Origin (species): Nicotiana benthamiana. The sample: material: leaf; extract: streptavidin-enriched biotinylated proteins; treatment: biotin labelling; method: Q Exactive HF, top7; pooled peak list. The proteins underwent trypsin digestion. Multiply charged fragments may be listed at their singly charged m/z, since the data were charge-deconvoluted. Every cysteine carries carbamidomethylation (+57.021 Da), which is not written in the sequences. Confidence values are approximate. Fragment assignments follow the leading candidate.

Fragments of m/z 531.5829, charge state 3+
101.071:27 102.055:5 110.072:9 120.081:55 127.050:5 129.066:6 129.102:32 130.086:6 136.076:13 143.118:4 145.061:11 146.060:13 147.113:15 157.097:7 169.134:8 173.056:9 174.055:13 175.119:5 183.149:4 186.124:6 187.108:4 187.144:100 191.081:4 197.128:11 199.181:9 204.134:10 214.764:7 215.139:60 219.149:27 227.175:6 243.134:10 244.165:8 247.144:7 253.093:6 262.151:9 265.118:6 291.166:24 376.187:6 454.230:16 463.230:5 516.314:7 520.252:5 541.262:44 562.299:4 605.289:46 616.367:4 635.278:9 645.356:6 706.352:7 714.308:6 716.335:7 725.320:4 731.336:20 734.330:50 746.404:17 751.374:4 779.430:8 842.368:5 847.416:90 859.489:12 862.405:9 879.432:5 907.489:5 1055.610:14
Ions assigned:
147.113	y1 +K
204.134	y2 +G
291.166	y3 +S
454.230	y4 +Y
541.262	y5 +S
731.336	y6 +W[Trp->Kynurenin]
173.056	b2 +DG
520.252	b5 +PIH
635.278	b6 +D
862.405	b8 +VQ
129.102	y1-H2O
130.086	y1-NH3
186.124	y2-H2O
187.108	y2-NH3
714.308	y6-NH3
842.368	y7-NH3
716.335	b7-H2O
145.061	a2
463.230	internal PIHD
562.299	internal PIHDV
101.071	imm. Q
110.072	imm. H
136.076	imm. Y
Best candidate: DGPIHDVQW[Trp->Kynurenin]SYSGK 0.90
Formula: C70H101N19O24 | Cleavages seen: 9 of 13 | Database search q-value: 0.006 | Order taken from the database: D1-G2, P3-H5, V7-Q8